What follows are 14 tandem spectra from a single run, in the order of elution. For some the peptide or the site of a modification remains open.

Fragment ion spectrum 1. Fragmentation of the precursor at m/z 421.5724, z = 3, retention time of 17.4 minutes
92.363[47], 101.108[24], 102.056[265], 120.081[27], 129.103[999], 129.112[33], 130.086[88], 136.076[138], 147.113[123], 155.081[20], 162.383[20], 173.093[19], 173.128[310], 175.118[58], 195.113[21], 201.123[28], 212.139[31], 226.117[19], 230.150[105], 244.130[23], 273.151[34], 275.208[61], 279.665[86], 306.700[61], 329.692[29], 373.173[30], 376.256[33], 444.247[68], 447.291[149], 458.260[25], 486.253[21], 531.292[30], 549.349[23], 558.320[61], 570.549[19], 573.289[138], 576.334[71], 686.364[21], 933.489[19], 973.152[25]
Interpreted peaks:
147.113: y1 +K
275.208: y2 +K
376.256: y3 +T
447.291: y4 +A
576.334: y5 +E
933.489: y8 +DEL
531.292: y9^2 +K
201.123: b2 +SL
444.247: b4 +KD
573.289: b5 +E
686.364: b6 +L
129.103: y1-H2O
130.086: y1-NH3
558.320: y5-H2O
279.665: y5-H2O^2
173.128: a2
373.173: int. KDE
486.253: int. LKDE
101.108: Imm-K
102.056: Imm-E
Top hit: SLKDELEATKK selected as M+1, probability 99%
Backbone bonds with an ion: 9 of 10 | Neutral mass: 1261.695 Da (M+1 peak)

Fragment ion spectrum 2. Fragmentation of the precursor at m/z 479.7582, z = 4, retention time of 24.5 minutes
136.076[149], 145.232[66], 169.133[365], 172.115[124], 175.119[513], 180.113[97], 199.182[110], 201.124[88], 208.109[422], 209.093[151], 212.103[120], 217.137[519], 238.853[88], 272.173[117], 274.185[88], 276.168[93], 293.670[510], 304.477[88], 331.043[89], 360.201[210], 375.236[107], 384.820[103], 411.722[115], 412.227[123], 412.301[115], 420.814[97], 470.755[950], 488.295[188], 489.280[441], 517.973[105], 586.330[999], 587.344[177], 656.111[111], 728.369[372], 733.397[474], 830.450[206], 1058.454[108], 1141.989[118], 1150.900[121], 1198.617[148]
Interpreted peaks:
175.119: y1 +R
276.168: y2 +T
375.236: y3 +V
489.280: y4 +N
586.330: y5 +P
293.670: y5^2
733.397: y6 +F
830.450: y7 +P
470.755: b8-NH3^2
201.124: int. VT
212.103: int. PN
Top hit: QVLEPSFRQPFPNVTR selected as M+1, probability 75%; else Q(deam)VLEPSFRQPFPNVTR, probability 5%; else QVLEPSFRQ(deam)PFPNVTR, probability 5%
Neutral mass: 1915.004 Da (M+1 peak)

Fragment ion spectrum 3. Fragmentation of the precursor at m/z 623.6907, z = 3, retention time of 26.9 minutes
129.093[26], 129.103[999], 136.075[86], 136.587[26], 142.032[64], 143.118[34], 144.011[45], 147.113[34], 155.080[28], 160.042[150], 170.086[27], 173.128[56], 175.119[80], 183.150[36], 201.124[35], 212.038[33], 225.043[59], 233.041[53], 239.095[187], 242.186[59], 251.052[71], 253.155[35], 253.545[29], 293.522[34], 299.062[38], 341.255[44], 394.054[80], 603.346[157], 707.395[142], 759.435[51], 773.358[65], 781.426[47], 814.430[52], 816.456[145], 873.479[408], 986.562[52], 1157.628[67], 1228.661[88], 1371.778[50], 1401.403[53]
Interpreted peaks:
175.119: y1 +R
603.346: y5
759.435: y7 +GV
816.456: y8 +G
873.479: y9 +G
986.562: y10 +L
1157.628: y12 +GN
1228.661: y13 +A
707.395: y15^2 +GK
242.186: b2 +IK
341.255: b3 +V
Top hit: IKVN(deam)GKAGNLGGGVVSIER, probability 90%
Backbone bonds with an ion: 11 of 18 | Neutral mass: 1868.050 Da

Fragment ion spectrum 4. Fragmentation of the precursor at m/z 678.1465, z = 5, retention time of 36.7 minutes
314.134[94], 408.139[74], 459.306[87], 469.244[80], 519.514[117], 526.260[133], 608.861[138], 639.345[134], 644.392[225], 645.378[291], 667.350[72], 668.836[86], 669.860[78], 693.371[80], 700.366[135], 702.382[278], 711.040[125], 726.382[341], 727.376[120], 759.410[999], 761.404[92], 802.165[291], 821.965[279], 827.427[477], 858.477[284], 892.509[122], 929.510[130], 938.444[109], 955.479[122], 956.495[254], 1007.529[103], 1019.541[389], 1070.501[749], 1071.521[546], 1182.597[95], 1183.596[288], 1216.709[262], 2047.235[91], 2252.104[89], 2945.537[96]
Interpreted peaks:
459.306: y4
645.378: y6 +AD
702.382: y7 +G
759.410: y8 +G
858.477: y9 +V
929.510: y10 +A
700.366: y16^2
1019.541: b9
1182.597: b10 +Y
408.139: int. DYE
1183.596: b10 isotope
Top hit: KVFTLDSLDYEPEAGAIHPGGSTAAVGGADGKVR selected as M+1, probability 90%
Backbone bonds with an ion: 9 of 33 | Neutral mass: 3385.696 Da (M+1 peak)

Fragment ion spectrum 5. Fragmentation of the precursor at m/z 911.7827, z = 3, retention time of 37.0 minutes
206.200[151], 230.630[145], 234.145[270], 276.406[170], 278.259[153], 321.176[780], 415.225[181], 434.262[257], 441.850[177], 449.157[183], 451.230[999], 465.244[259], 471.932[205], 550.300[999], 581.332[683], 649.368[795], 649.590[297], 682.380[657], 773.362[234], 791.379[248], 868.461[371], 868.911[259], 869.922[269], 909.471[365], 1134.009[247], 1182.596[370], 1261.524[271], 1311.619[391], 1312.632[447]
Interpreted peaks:
234.145: y2 +SK
321.176: y3 +S
434.262: y4 +L
581.332: y5 +F
682.380: y6 +T
868.461: y7 +W
1182.596: y10 +GEQ
1311.619: y11 +E
451.230: b4
550.300: b5 +V
649.368: b6 +V
868.911: b16^2
465.244: int. EHVV
1312.632: y11 isotope
Top hit: AIEHVVKQEGGC(cam)LEGEQWTFLSSK selected as M+1, probability 99%
Backbone bonds with an ion: 12 of 23 | Neutral mass: 2732.326 Da (M+1 peak)

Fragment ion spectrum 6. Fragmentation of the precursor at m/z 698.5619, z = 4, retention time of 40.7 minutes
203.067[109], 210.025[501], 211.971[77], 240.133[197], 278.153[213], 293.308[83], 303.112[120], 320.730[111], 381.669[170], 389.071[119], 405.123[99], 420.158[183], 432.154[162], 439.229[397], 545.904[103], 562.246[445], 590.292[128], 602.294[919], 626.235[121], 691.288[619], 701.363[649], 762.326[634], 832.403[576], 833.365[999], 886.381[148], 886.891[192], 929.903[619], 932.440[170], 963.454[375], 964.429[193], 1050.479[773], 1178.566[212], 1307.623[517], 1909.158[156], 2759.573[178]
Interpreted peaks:
439.229: y3 +YTR
602.294: y4 +Y
701.363: y5 +V
832.403: y6 +M
963.454: y7 +M
1050.479: y8 +S
1178.566: y9 +K
1307.623: y10 +E
886.381: y14^2
929.903: y15^2 +S
562.246: b5
691.288: b6 +E
762.326: b7 +A
381.669: b7^2
833.365: b8 +A
932.440: b9 +V
203.067: int. SD
303.112: int. C(cam)AA
405.123: int. SDDS
432.154: int. C(cam)AAE
Top hit: KMC(cam)AAEAAVSDDSFEKSMMVYYTR selected as M+1, probability 99%
Backbone bonds with an ion: 14 of 23 | Neutral mass: 2790.218 Da (M+1 peak)

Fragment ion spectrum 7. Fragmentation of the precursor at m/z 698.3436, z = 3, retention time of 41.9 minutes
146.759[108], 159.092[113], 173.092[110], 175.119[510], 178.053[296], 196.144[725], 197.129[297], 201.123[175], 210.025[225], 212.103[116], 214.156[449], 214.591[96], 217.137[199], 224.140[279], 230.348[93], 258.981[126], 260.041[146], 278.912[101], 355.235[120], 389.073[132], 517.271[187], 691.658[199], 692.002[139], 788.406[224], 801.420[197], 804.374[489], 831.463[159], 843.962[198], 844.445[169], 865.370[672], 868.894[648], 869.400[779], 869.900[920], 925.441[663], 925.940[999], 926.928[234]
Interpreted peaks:
175.119: y1 +R
517.271: y4 +VNE
865.370: y7 +GMC(cam)
804.374: y14^2
868.894: y15^2 +E
925.441: y16^2 +I
355.235: b3 +QLI
224.140: b2-H2O
214.156: a2
692.002: p-NH3^3
869.400: y15^2 isotope
869.900: y15^2 2nd isotope
925.940: y16^2 isotope
Top hit: QLIEGMDRALVGMC(cam)VNER selected as M+2, probability 90%
Backbone bonds with an ion: 6 of 17 | Neutral mass: 2092.009 Da (M+2 peak)

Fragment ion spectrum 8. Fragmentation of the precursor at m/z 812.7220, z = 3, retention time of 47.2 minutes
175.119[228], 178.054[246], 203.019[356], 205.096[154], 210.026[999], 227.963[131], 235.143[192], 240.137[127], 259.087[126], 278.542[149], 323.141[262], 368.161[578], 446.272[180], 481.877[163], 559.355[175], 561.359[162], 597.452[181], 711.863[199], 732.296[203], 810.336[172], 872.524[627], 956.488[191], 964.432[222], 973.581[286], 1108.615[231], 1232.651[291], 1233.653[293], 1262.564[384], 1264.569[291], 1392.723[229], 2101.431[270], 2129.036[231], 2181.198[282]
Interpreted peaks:
446.272: y4
559.355: y5 +L
872.524: y8 +ALE
973.581: y9 +T
1233.653: y11 +MQ(deam)
205.096: b2 +FG
368.161: b3 +Y
Top hit: FGYVEFGSAEDMQ(deam)TALELNGKK selected as M+1, probability 60%; else FGYVEFGSAEDMQTALELNGKK selected as M+2, probability 30%
Neutral mass: 2435.144 Da (M+1 peak)

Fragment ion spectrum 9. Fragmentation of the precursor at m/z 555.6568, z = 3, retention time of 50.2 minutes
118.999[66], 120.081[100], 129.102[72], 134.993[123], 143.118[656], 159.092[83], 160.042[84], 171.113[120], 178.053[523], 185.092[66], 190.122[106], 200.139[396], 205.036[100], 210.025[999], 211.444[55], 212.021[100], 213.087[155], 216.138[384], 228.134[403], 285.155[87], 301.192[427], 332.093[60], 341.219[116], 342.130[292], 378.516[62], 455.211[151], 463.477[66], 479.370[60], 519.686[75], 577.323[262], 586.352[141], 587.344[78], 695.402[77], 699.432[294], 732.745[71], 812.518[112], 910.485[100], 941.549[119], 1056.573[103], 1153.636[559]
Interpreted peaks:
586.352: y4
699.432: y5 +L
812.518: y6 +I
941.549: y7 +E
1056.573: y8 +D
1153.636: y9 +P
577.323: y9^2
171.113: b2 +GL
285.155: b3 +N
129.102: y1-H2O
143.118: a2
341.219: int. LNL
342.130: int. PDE
455.211: int. IPDE
159.092: Imm-W
Top hit: GLNLIPDEILWRPK selected as M+1, probability 99%
Backbone bonds with an ion: 8 of 13 | Neutral mass: 1663.949 Da (M+1 peak)

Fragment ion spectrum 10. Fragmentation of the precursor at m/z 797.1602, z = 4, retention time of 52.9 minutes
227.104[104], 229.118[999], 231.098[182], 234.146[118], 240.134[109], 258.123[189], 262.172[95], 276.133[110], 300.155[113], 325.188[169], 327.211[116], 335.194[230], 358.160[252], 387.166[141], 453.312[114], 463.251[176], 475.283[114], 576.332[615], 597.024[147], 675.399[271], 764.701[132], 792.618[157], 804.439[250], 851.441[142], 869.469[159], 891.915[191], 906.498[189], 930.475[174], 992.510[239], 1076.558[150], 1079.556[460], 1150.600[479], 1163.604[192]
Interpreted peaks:
234.146: y2 +SK
335.194: y3 +T
463.251: y4 +Q
576.332: y5 +L
675.399: y6 +V
804.439: y7 +E
992.510: y9 +ST
1079.556: y10 +S
1150.600: y11 +A
229.118: b2 +DL
358.160: b3 +E
231.098: int. TE
258.123: int. AW
276.133: int. FQ
300.155: int. EVA
387.166: int. EAW
Top hit: DLEAWFQTKTETLNKEVASSTEVLQTSK selected as M+2, probability 90%
Backbone bonds with an ion: 11 of 27 | Neutral mass: 3184.612 Da (M+2 peak)

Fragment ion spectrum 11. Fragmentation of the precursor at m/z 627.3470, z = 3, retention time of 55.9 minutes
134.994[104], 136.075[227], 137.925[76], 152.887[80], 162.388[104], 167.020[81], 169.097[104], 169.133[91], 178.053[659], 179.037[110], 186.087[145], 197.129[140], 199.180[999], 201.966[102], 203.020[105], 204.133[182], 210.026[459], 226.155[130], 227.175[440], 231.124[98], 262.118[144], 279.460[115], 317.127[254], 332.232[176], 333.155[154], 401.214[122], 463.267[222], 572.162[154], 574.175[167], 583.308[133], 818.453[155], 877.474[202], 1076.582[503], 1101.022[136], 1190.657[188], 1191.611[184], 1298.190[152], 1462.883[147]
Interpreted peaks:
204.133: y2 +GK
332.232: y3 +K
463.267: y4 +M
877.474: y8
1076.582: y10 +AQ
227.175: b2 +IL
199.180: a2
317.127: int. MAN
333.155: int. ANF
Top hit: ILMANFLAQTEALMKGK selected as M+1, probability 90%
Backbone bonds with an ion: 6 of 16 | Neutral mass: 1879.019 Da (M+1 peak)

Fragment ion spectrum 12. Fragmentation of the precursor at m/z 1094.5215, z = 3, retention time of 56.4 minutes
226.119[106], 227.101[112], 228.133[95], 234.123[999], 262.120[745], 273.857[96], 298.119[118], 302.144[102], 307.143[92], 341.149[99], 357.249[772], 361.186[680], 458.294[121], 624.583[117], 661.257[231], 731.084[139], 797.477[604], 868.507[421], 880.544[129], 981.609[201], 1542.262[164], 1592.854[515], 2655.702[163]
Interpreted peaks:
357.249: y3 +PLK
458.294: y4 +T
797.477: y7 +PEL
868.507: y8 +A
981.609: y9 +I
1592.854: y15
262.120: b2 +NF
361.186: b3 +V
234.123: a2
226.119: int. PQ
227.101: int. PE
228.133: int. VQ
Top hit: NFVQWC(cam)MDMNFSKPQDGDVIAPELTPLK selected as M+1, probability 90%
Backbone bonds with an ion: 8 of 27 | Neutral mass: 3280.543 Da (M+1 peak)

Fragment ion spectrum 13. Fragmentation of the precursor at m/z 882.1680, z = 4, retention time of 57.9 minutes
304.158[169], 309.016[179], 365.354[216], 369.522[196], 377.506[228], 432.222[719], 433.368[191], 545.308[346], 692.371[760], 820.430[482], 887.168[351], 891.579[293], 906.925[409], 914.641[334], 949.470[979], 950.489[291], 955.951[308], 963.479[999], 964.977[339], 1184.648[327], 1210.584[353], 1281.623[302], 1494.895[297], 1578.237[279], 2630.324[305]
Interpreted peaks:
304.158: y2 +ER
432.222: y3 +Q
545.308: y4 +L
692.371: y5 +F
820.430: y6 +Q
949.470: y7 +E
1210.584: y9 +NF
1281.623: y10 +A
906.925: b16^2
963.479: b17^2 +I
Top hit: QALKFTLDC(cam)THPVEDGIMDAANFEQFLQER selected as M+2, probability 85%
Backbone bonds with an ion: 10 of 29 | Neutral mass: 3524.643 Da (M+2 peak)

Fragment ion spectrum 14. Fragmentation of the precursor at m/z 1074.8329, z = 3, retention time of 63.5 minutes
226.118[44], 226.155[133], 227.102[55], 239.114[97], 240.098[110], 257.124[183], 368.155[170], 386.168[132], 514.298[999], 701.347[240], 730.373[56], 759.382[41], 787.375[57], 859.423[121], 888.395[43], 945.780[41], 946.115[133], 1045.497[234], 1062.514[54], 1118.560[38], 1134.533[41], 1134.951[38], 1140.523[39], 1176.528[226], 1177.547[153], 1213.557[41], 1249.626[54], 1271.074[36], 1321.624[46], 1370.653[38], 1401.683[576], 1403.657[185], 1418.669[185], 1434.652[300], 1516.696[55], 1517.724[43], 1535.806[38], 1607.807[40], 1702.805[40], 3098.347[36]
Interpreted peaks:
514.298: y4
730.373: y6 +TD
859.423: y7 +E
1045.497: y8 +W
1176.528: y9 +M
1401.683: y11 +PK
701.347: y11^2
1516.696: y12 +D
1702.805: y13 +W
1271.074: y20^2
1321.624: y21^2 +T
1418.669: y23^2 +PP
257.124: b3 +QGA
386.168: b4 +E
239.114: b3-H2O
240.098: b3-NH3
368.155: b4-H2O
226.155: int. PK
227.102: int. EP
Top hit: QGAEPPTFTGWFQ(deam)AWDPKMWETDPLER selected as M+1, probability 70%; else QGAEPPTFTGWFQAWDPKMWETDPLER selected as M+2, probability 20%
Neutral mass: 3221.477 Da (M+1 peak)

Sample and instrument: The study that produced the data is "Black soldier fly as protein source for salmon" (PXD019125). Species sampled: Salmo salar. The study tested how diets with graded levels of black soldier fly larvae meal or paste, replacing part of the protein of a fishmeal and plant protein control diet, affect gut health, immune response and the skin mucus proteome of pre-smolt Atlantic salmon. Seven diets (two controls, three larvae meal levels, two larvae paste levels) were fed to triplicate tanks for seven weeks, and skin mucus from three fish per diet was analysed by label-free proteomics. Experimental condition: material: skin mucus; time: 7 weeks of feeding. Digestion of the proteins employed trypsin. The peptide ions were fragmented by HCD; the mass spectrometer was Q Exactive.